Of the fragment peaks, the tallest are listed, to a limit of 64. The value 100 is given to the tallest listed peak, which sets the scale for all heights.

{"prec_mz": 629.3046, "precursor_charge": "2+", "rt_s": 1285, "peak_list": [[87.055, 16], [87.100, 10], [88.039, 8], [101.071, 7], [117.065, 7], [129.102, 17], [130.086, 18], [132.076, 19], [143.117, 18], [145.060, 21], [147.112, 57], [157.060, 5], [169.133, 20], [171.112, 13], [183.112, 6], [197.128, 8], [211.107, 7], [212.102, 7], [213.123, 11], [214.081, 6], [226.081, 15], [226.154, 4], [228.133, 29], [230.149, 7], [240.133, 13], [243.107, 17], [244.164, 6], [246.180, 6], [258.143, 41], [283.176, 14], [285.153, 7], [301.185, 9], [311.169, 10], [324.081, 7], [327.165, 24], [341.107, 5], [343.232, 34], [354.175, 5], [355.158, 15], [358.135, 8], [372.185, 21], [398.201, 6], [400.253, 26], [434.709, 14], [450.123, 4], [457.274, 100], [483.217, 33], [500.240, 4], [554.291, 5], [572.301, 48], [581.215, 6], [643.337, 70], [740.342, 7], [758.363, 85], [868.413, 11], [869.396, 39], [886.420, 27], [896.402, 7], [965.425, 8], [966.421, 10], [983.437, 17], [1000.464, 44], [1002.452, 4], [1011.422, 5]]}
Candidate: SGLNQDAN[Deamidated]GGPVK - near certain, 99%
Calculated mass: 1256.5997 Da
Mass error: -4.0 ppm
Intensity explained: 82%
From protein: Uncharacterized protein (NITMOv2_2235, A0A0K2GCG4)
Position in protein: 127-139
Species: Nitrospira moscoviensis
Stretches of unproven order: S1-G2
Annotated peaks:
87.055,immonium N
88.039,immonium D
101.071,immonium Q
117.065,a2
129.102,y1-18
130.086,y1-17
143.117,int. GL-28
145.060,b2
147.112,y1
169.133,int. PV-28
171.112,int. GL
197.128,int. PV
212.102,int. GGP
228.133,int. LN
230.149,a3
240.133,b3-18
243.107,int. NQ
246.180,y2
258.143,b3
285.153,int. GLN
311.169,int. GGPV
343.232,y3
354.175,b4-18
355.158,b4-17
358.135,int. NQD
372.185,b4
400.253,y4
434.709,y9-18(2+)
457.274,y5
483.217,b5-17
500.240,b5
572.301,y6
643.337,y7
758.363,y8
868.413,y9-18
869.396,y9-17
886.420,y9
983.437,y10-17
1000.464,y10

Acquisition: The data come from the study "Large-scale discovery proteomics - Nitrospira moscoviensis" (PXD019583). The biological material was derived from Nitrospira moscoviensis. Recorded for this sample: run type: fraction series; strain: M-1; genome: NZ_CP011801.1; material: cells; medium: NOB mineral salts medium with nitrite; setting: membrane bioreactor, steady state; extract: soluble protein fraction, high pH reversed-phase fractionated; fraction: high pH fraction 1. Enzymatic digestion was performed using trypsin. Note that the instrument was Q Exactive.